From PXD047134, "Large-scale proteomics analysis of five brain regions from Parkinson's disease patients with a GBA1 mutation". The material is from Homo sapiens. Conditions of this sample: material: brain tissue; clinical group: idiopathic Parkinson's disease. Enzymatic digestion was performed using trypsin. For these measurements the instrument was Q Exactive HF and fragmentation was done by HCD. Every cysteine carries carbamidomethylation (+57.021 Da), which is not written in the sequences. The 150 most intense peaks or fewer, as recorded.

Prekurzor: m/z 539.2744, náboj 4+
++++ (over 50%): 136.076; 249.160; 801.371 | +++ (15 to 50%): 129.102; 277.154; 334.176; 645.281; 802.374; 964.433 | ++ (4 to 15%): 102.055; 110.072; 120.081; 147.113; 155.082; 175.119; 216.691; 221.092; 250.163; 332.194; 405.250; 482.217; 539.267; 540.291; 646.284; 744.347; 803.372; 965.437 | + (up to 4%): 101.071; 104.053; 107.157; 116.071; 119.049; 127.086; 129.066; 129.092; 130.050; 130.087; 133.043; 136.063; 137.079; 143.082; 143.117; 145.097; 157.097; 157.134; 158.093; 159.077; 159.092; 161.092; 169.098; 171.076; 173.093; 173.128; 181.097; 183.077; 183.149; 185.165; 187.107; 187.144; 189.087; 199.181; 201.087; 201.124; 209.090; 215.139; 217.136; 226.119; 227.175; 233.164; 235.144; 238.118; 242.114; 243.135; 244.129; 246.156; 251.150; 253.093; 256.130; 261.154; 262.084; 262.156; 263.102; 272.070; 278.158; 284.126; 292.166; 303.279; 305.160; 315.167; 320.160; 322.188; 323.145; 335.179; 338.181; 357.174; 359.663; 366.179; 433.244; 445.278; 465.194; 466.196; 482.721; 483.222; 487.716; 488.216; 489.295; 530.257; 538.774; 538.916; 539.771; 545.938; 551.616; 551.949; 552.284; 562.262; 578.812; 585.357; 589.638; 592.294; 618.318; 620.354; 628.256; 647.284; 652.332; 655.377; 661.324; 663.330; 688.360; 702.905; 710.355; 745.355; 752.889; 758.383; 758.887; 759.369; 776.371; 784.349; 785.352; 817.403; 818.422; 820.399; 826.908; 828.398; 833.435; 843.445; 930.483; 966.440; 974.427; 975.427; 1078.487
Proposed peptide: EATSIHDLNDKLENELANK [near certain, 99%]
Mods: none; Chemical formula: C90H148N26O35; Share of listed intensity explained: 18%; Bond coverage: 11 of 18; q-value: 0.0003; Protein match: Liprin-alpha-4 (PPFIA4, O75335); Organism: Homo sapiens; Observed mass: 2153.068 Da; Order taken from the database: E1-A2, S4-I5, D7-K11, N14-E15
Peak annotations:
102.055 → a1
110.072 → imm(H)
129.102 → y1-H2O
130.087 → y1-NH3
147.113 → y1
173.093 → a2
183.077 → b2-H2O
201.087 → b2
244.129 → y2-NH3
261.154 → y2
262.156 → y2 13C
284.126 → b3-H2O
315.167 → y3-NH3
320.160 → b6^2+
332.194 → y3
445.278 → y4
551.616 → y14^3+
551.949 → y14^3+ 13C
552.284 → y14^3+ 13C2
618.318 → y16^3+
688.360 → y6
758.383 → y13^2+
758.887 → y13^2+ 13C
817.403 → y7
826.908 → y14^2+
930.483 → y8
964.433 → b9-NH3
965.437 → b9-NH3 13C
966.440 → b9-NH3 13C2
1078.487 → b10-H2O
Another precursor seems to contribute: LYGVYCFR (2+, m/z 539.26): y1 175.119, b2 277.154, y2 322.188, b3 334.176, b4 433.244, y3 482.217, y4 645.281, y5 744.347, y6 801.371